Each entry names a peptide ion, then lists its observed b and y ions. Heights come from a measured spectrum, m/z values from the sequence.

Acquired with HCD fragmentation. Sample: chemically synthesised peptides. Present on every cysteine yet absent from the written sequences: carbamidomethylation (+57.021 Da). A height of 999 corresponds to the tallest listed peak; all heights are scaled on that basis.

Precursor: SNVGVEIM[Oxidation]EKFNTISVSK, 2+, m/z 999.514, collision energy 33
147.113 90 y1
202.082 999 b2
234.145 939 y2
301.151 160 b3
333.213 250 y3
358.172 749 b4
420.245 739 y4
457.241 280 b5
533.329 120 y5
586.283 130 b6
748.420 160 y7
771.398 110 y13^2
849.443 110 y15^2
895.488 160 y8
1023.583 140 y9
1152.626 110 y10
1299.661 300 y11
1541.788 100 y13

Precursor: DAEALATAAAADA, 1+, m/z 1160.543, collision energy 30
187.071 150 b2
316.114 350 b3
387.151 999 b4
500.235 669 b5
571.272 639 b6
672.320 310 b7
743.357 390 b8
814.394 440 b9

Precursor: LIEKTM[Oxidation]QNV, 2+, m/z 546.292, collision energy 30
118.086 70 y1
227.175 679 b2
232.129 180 y2
356.218 80 b3
360.188 40 y3
487.752 220 b8^2
507.223 40 y4
585.361 50 b5
608.271 60 y5
732.396 60 b6
736.366 130 y6
860.455 110 b7
865.408 999 y7
974.498 80 b8
978.492 140 y8

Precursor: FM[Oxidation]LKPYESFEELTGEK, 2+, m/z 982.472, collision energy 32
147.113 60 y1
276.155 30 y2
295.111 799 b2
333.177 130 y3
408.195 320 b3
434.225 170 y4
536.290 30 b4
547.309 120 y5
644.800 20 b10^2
676.351 100 y6
709.321 20 b11^2
714.830 70 y12^2
778.878 120 y13^2
796.406 20 b6
805.394 50 y7
835.420 30 y14^2
908.937 20 y15^2
925.449 20 b7
952.462 50 y8
1039.494 110 y9
1168.537 70 y10
1331.600 60 y11
1417.634 30 b11
1428.653 999 y12
1556.748 60 y13
1669.832 40 y14

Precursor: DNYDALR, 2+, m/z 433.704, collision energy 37
175.119 639 y1
230.077 220 b2
288.203 170 y2
359.240 999 y3
474.267 549 y4
637.330 320 y5

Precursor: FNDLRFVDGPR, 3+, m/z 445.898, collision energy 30
165.100 30 y3^2
175.119 80 y1
262.119 80 b2
272.172 20 y2
329.193 879 y3
377.146 30 b3
423.733 100 y7^2
444.220 220 y4
480.275 869 y8^2
537.788 589 y9^2
543.289 60 y5
594.810 999 y10^2
646.331 30 b5
690.357 70 y6
793.399 20 b6

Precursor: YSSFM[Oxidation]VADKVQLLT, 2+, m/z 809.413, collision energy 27
120.066 90 y1
233.150 569 y2
251.103 260 b2
338.135 80 b3
346.234 100 y3
474.292 90 y4
485.203 80 b4
523.237 110 b9^2
567.315 70 y10^2
572.771 190 b10^2
573.361 20 y5
632.238 290 b5
636.800 999 b11^2
640.850 30 y11^2
693.342 679 b12^2
701.456 80 y6
727.882 40 y13^2
731.307 350 b6
749.884 180 b13^2
802.344 170 b7
816.483 150 y7
887.520 360 y8
917.371 220 b8
986.588 200 y9
1045.466 120 b9
1133.623 160 y10
1144.534 340 b10
1272.593 450 b11
1280.692 30 y11
1367.724 50 y12
1385.677 330 b12
1498.761 20 b13